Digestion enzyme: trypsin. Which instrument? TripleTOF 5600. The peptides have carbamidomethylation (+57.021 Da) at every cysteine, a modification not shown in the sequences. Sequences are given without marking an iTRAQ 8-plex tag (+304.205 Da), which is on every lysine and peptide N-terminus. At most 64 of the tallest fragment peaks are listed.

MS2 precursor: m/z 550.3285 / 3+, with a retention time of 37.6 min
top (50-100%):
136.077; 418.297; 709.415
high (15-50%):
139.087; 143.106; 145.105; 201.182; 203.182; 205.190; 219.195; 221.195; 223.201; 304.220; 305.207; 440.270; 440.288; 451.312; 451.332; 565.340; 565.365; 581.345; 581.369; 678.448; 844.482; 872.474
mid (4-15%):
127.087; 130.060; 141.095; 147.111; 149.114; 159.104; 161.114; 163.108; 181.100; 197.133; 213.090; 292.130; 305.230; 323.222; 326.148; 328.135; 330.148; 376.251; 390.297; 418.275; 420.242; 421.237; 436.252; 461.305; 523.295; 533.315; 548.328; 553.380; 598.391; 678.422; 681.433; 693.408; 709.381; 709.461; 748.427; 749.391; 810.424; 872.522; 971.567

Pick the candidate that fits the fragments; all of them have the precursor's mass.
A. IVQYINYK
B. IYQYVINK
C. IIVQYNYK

IYQYVINK, labeled B. Per candidate, the matched b and y ions number 2 for A, 8 for B and 2 for C.

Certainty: near certain
Annotation: 451.312 -> y1, 565.365 -> y2, 678.448 -> y3, 418.297 -> b1, 581.369 -> b2, 709.415 -> b3, 872.474 -> b4, 971.567 -> b5, 548.328 -> y2-NH3, 390.297 -> a1, 681.433 -> a3, 292.130 -> int YQ, 136.077 -> imm Y